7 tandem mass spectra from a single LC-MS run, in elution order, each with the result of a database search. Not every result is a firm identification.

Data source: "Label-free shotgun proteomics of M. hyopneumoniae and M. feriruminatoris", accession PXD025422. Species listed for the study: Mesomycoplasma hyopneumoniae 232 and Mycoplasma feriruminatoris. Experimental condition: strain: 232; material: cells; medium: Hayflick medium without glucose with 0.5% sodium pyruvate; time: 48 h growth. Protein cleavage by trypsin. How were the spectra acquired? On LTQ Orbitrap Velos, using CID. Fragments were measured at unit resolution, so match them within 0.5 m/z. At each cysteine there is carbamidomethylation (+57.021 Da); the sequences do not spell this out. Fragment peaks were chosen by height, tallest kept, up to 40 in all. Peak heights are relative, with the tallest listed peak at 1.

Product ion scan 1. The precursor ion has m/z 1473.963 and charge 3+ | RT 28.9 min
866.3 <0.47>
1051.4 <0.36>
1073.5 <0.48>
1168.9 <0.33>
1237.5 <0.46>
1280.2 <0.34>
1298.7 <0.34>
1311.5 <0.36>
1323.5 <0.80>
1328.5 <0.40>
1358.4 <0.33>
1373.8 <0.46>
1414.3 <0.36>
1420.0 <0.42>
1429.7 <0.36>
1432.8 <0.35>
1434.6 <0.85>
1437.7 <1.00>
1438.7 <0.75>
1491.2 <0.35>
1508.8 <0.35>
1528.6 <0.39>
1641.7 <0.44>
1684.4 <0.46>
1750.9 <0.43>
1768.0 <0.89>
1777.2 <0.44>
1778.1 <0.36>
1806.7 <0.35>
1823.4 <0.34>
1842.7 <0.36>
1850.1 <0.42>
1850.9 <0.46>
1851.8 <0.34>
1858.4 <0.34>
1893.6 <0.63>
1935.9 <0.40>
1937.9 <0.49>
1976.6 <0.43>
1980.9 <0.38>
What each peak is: none
Peptide candidates: no peptide assigned

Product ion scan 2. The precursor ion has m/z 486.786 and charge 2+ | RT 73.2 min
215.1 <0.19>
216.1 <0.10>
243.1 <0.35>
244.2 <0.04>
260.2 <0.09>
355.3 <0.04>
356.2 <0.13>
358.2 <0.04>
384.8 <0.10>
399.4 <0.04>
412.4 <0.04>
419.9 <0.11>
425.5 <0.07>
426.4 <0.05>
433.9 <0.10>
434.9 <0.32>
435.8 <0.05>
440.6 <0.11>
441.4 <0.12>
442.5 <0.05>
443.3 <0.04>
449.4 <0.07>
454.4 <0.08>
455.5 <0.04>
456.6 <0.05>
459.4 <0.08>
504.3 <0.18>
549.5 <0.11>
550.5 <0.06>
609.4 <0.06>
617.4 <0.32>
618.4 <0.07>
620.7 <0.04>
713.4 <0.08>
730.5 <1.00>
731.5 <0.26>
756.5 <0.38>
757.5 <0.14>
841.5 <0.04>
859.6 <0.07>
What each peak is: [(260.2, "y2 +LK"), (504.3, "y4 +ED"), (617.4, "y5 +I"), (730.5, "y6 +L"), (859.6, "y7 +E"), (243.1, "b2 +LE"), (356.2, "b3 +L"), (713.4, "b6 +IED"), (358.2, "y3-NH3"), (841.5, "y7-H2O"), (215.1, "a2"), (441.4, "a4"), (618.4, "y5 M+1"), (731.5, "y6 M+1")]
Peptide candidates:
1) LELIEDLK (confidence 85%)

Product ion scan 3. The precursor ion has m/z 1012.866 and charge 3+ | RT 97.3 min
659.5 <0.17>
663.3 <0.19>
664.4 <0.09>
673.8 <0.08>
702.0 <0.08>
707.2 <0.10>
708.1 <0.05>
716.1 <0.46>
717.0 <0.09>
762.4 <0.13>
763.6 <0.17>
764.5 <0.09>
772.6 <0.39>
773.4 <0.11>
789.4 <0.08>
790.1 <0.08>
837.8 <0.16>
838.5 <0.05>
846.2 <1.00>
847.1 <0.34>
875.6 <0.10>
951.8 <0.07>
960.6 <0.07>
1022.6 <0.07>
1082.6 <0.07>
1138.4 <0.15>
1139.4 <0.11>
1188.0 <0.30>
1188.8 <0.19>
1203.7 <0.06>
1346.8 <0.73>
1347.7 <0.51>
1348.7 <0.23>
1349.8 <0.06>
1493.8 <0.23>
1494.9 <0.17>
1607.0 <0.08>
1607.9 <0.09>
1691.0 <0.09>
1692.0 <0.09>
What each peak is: [(663.3, "y6"), (762.4, "y7 +V"), (875.6, "y8 +L"), (1022.6, "y9 +F"), (1346.8, "y12 +PNI"), (673.8, "y12++"), (1493.8, "y13 +F"), (1607.0, "y14 +L"), (960.6, "b8"), (1203.7, "b10 +NE"), (659.5, "b11++ +N"), (716.1, "b12++ +I"), (772.6, "b13++ +L"), (1691.0, "b14 +F"), (846.2, "b14++"), (951.8, "b16++ +PN"), (1138.4, "b19++ +IFL"), (1188.0, "b20++ +V"), (763.6, "b13-H2O++"), (664.4, "y6 M+1"), (1347.7, "y12 M+1"), (1494.9, "y13 M+1"), (1607.9, "y14 M+1"), (1692.0, "b14 M+1")]
Peptide candidates:
1) KPLQDHQINENILFPNIFLVGTDNEK (confidence 99%)

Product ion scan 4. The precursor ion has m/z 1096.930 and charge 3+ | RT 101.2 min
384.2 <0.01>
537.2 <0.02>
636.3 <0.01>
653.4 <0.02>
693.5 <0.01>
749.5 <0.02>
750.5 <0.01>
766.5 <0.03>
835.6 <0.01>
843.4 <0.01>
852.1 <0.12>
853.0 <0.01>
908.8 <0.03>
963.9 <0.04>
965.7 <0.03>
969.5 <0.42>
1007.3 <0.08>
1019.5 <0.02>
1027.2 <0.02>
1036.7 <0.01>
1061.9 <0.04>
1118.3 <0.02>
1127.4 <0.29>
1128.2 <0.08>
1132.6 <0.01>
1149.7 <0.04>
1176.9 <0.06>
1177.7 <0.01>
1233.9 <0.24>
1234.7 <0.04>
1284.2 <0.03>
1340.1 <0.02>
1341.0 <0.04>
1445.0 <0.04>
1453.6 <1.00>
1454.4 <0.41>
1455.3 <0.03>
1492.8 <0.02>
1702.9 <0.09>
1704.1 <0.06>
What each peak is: [(636.3, "y6"), (1702.9, "y17"), (852.1, "y17++"), (908.8, "y18++ +I"), (965.7, "y19++ +N"), (1127.4, "y22++ +LPI"), (1176.9, "y23++ +V"), (1233.9, "y24++ +N"), (1453.6, "y28++"), (969.5, "y28+++"), (1007.3, "y29+++ +I"), (1149.7, "b11"), (1061.9, "y21-H2O++"), (1019.5, "b10-NH3"), (1704.1, "y17 M+1")]
Peptide candidates:
1) GNVIPENVNVLPINIPIGTQFSHAAGIAYAAK (confidence 90%)

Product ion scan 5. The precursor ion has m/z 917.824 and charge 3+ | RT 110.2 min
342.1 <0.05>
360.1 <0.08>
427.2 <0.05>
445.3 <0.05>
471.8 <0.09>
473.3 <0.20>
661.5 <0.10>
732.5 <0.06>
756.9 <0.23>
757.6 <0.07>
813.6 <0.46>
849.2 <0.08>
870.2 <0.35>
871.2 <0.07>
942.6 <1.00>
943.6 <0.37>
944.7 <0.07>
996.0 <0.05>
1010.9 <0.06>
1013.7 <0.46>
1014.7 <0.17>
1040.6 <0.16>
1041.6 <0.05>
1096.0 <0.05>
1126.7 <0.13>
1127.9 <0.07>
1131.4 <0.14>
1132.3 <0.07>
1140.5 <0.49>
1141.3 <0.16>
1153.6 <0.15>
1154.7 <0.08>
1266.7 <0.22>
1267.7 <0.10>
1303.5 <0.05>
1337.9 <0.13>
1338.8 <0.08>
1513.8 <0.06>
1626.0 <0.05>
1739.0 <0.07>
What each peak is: [(661.5, "y6"), (732.5, "y7 +A"), (942.6, "y9 +PI"), (471.8, "y9++"), (1013.7, "y10 +A"), (1126.7, "y11 +I"), (1140.5, "y22++"), (360.1, "b3 +EMV"), (473.3, "b4 +I"), (756.9, "b14++"), (1626.0, "b15 +L"), (813.6, "b15++"), (1739.0, "b16 +I"), (870.2, "b16++"), (1010.9, "b19++ +API"), (1131.4, "y22-H2O++"), (342.1, "b3-H2O"), (1266.7, "b12-H2O"), (445.3, "a4"), (943.6, "y9 M+1"), (1014.7, "y10 M+1"), (1267.7, "b12-H2O M+1")]
Peptide candidates:
1) EMVIPGDNVDLTVELIAPIAVEQGTK (confidence 90%)

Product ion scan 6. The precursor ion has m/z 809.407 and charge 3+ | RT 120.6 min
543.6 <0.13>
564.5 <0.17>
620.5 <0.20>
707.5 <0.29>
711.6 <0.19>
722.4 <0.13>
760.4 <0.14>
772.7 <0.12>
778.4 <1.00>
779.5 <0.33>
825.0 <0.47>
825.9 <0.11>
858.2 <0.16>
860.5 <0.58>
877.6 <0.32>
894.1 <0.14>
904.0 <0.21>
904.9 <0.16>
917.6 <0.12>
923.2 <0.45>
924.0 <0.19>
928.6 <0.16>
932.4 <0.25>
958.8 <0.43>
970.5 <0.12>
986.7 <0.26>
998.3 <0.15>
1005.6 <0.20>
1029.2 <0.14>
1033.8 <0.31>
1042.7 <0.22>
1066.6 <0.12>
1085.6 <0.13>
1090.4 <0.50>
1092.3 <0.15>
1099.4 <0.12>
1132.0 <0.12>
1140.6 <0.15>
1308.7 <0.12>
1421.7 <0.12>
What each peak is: [(620.5, "y6"), (707.5, "y7 +S"), (778.4, "y8 +A"), (877.6, "y9 +V"), (1005.6, "y10 +Q"), (564.5, "b5"), (1308.7, "b12"), (1421.7, "b13 +L"), (711.6, "b13++"), (825.0, "b15++ +QV"), (860.5, "b16++ +A"), (904.0, "b17++ +S"), (998.3, "b19++ +GM"), (1033.8, "b20++ +A"), (1090.4, "b21++ +L"), (1140.6, "b22++ +T"), (760.4, "y8-H2O"), (958.8, "y19-H2O++"), (932.4, "y18++ or b18++"), (779.5, "y8 M+1")]
Peptide candidates:
1) MLTFAPNFGEEALQVASGMALTK (confidence 90%)

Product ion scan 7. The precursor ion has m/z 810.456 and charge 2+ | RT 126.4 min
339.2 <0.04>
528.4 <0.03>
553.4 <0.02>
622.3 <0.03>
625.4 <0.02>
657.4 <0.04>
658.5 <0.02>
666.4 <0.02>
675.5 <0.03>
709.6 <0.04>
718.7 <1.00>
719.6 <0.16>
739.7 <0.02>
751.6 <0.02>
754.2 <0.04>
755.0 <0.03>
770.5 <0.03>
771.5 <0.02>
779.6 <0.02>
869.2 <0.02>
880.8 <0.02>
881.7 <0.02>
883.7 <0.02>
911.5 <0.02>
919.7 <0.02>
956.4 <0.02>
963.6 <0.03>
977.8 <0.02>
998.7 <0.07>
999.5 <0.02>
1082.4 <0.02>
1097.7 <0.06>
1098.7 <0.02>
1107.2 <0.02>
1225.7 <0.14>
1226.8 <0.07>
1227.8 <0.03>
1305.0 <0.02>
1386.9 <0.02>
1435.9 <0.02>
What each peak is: [(528.4, "y4"), (657.4, "y5 +E"), (770.5, "y6 +L"), (883.7, "y7 +I"), (998.7, "y8 +D"), (1097.7, "y9 +V"), (1225.7, "y10 +Q"), (718.7, "y12++ +PI"), (754.2, "y13++ +A"), (622.3, "b6"), (963.6, "b9 +DIL"), (1386.9, "b12 +EFF"), (999.5, "y8 M+1"), (1098.7, "y9 M+1"), (1226.8, "y10 M+1")]
Peptide candidates:
1) IAPIQVDILEFFSK (confidence 99%)